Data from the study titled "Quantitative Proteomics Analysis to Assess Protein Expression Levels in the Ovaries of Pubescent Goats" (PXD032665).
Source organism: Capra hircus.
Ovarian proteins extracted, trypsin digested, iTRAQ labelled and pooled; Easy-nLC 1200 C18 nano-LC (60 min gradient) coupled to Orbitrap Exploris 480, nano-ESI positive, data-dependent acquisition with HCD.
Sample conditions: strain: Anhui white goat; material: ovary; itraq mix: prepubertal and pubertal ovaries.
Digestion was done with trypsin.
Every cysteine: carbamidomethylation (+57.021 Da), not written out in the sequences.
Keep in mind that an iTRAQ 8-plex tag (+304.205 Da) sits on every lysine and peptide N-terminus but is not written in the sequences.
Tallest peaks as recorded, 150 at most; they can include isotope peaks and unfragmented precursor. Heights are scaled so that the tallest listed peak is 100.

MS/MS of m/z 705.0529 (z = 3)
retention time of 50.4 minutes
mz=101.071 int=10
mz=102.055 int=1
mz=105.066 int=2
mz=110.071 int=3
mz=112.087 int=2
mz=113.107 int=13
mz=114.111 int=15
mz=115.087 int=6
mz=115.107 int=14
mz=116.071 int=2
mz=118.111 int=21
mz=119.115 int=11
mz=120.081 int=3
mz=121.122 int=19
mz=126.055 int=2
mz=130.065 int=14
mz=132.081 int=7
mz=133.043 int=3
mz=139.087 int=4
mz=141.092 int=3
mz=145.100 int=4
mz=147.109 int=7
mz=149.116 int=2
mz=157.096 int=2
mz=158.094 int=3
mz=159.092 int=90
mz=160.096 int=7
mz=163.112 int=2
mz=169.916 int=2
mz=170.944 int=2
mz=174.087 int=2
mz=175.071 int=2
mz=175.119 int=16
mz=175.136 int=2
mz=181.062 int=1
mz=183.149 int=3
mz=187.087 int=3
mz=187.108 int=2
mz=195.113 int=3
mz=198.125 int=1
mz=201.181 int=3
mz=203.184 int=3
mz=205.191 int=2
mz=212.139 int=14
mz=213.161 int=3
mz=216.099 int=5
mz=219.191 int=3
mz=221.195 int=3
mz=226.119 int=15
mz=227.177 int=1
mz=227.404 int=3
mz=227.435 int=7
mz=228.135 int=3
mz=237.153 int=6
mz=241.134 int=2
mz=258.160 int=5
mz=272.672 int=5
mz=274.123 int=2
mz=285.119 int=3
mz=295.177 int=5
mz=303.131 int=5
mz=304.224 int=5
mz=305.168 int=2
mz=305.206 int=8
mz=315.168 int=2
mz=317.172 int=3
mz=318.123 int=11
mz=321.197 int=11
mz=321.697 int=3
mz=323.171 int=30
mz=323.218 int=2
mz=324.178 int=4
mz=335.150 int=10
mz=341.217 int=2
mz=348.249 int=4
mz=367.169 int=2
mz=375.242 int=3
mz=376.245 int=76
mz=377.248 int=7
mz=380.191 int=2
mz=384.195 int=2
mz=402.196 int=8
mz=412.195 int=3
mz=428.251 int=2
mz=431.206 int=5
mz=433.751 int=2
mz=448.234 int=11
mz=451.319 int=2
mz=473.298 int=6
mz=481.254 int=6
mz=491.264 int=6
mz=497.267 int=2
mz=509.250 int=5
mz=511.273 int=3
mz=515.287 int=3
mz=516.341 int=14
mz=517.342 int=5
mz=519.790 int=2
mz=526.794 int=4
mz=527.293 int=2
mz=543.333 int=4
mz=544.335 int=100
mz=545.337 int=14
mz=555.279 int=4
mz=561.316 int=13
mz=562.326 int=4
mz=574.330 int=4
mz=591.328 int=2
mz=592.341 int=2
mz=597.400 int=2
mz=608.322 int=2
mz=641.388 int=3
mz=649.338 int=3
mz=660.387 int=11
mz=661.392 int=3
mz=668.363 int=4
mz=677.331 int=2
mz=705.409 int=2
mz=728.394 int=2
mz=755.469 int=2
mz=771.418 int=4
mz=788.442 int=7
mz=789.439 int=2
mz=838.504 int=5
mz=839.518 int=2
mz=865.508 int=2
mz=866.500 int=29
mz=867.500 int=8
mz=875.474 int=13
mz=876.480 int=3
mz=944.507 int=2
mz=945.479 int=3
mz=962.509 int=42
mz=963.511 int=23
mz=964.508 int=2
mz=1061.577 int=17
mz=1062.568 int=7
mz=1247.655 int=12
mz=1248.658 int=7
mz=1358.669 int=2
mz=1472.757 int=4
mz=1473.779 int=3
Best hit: APAPPQWVSSQVLLCR - high, 99%
Modified residues: only the fixed ones
Chemical formula: C88[13C]7H153N26[15N]O25S
Calculated monoisotopic mass: 2112.1457 Da
Precursor error: -4.2 ppm
Share of listed intensity explained: 75%
Bond coverage: 14 of 15
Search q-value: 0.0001
Stretches of unproven order: P5-Q6
Interpreted peaks: 544.335 b3; 159.092 W immonium; 376.245 b1; 962.509 y8; 323.171 internal PPQ; 866.500 b6; 963.511 y8 isotope; 118.111 reporter; 121.122 reporter; 1061.577 y9; 175.119 y1; 114.111 reporter; 226.119 internal PQ; 545.337 b3 isotope; 115.107 reporter; 516.341 a3; 113.107 reporter; 561.316 y4; 875.474 y7; 1247.655 y10; 448.234 y3; 119.115 reporter; 318.123 y2-NH3; 660.387 y5; 101.071 Q immonium; 335.150 y2; 402.196 internal VSSQ; 867.500 b6 isotope; 160.096 W immonium isotope; 1248.658 y10 isotope; 377.248 b1 isotope; 788.442 y6; 473.298 b2; 431.206 y3-NH3; 517.342 a3 isotope; 216.099 internal SQ; 509.250 internal PPQW; 838.504 a6; 303.131 internal SSQ; 324.178 internal PPQ isotope; 1472.757 y12; 348.249 a1; 771.418 y6-NH3; 641.388 b4; 876.480 y7 isotope; 945.479 y8-NH3; 412.195 internal PQW; 661.392 y5 isotope; 133.043 C(cam) immonium; 285.119 internal SSQ-H2O; 195.113 internal PP; 228.135 internal QV; 213.161 internal VL; 158.094 y1-NH3; 1358.669 y11-NH3; 112.087 R-NH3 immonium; 274.123 internal LC; 964.508 y8 2nd isotope; 175.071 internal SS; 789.439 y6 isotope; 341.217 internal QVL; 187.108 internal VS; 944.507 y8-H2O; 428.251 internal SQVL; 198.125 internal PQ-CO